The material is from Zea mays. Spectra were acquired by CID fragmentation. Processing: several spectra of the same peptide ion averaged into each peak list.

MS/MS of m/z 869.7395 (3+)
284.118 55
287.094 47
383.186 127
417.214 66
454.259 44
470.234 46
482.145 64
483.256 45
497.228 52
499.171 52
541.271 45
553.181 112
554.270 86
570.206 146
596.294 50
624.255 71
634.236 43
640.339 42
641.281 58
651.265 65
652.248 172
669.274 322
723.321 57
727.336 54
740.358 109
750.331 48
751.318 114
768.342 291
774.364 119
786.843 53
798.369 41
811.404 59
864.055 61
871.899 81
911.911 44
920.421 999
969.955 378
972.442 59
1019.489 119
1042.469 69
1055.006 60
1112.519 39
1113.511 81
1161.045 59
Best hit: GDNPDAVVPGLMAAGEAAC(cam)ASVHGANR
Confidence in the match: confident, 99%
Not ruled out: n/a
PTMs: carbamidomethylation on C19
Molecular formula: C106H171N35O38S2
Monoisotopic mass: 2606.1966 Da
Explained intensity: 88%
Residues the ladder does not order: G1-N3, G10-L11, M12-E16, A18-C19, A20-V22, G24-R27
Ion assignments: 920.421 = y19++, 969.955 = y20++, 669.274 = b7, 768.342 = b8, 652.248 = b7-NH3, 570.206 = b6, 383.186 = int(PDAV), 774.364 = y24+++, 1019.489 = y21++, 751.318 = b8-NH3, 553.181 = b6-NH3, 740.358 = a8, 554.270 = y5, 1113.511 = y11, 871.899 = y18++, 1042.469 = y10, 417.214 = y4, 651.265 = b7-H2O, 482.145 = b5-NH3, 864.055 = precursor-NH3+++, 1055.006 = y22++, 811.404 = y8, 1161.045 = y24++, 641.281 = y13-H2O++, 284.118 = int(PDA), 786.843 = y16++, 499.171 = b5, 750.331 = b8-H2O, 287.094 = b3, 470.234 = int(PGLMA), 541.271 = int(PGLMAA), 911.911 = y19-NH3++, 1112.519 = y23++